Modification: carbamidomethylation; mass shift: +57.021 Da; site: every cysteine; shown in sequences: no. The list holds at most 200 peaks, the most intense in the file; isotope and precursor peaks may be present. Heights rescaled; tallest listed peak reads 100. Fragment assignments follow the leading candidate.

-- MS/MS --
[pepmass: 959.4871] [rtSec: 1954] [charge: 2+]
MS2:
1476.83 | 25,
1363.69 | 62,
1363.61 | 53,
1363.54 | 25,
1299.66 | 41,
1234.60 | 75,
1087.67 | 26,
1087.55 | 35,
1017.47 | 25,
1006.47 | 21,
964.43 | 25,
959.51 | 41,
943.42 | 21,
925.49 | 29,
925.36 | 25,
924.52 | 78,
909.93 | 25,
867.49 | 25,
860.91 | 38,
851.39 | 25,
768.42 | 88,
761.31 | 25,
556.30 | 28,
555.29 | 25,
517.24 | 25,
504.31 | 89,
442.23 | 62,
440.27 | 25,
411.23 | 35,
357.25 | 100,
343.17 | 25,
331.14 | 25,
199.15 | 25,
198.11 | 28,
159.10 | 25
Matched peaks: 199.15 is b2, 357.25 is y3, 442.23 is b4, 504.31 is y4, 768.42 is y6, 851.39 is y14-H2O++, 867.49 is y7, 909.93 is y15++, 924.52 is y8, 1087.55 is y9, 1234.60 is y10, 1299.66 is y11-CH4SO
Call: VVQDLEM(ox)YGVTYFPIK
Confidence: very strong
Next best: none
Modified residues: oxidation on M7; Formula: C90H136N18O26S; Monoisotopic mass: 1916.9594 Da; Intensity explained: 49%; Cleavages seen: 10 of 15; Residues the ladder does not order: Q3-D4, L5-E6, T11-Y12, P14-K16

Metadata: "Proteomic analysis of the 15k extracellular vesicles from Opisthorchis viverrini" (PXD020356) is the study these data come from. The material is from Opisthorchis viverrini. Proteins were cut into peptides with trypsin. The instrument used was TripleTOF 6600.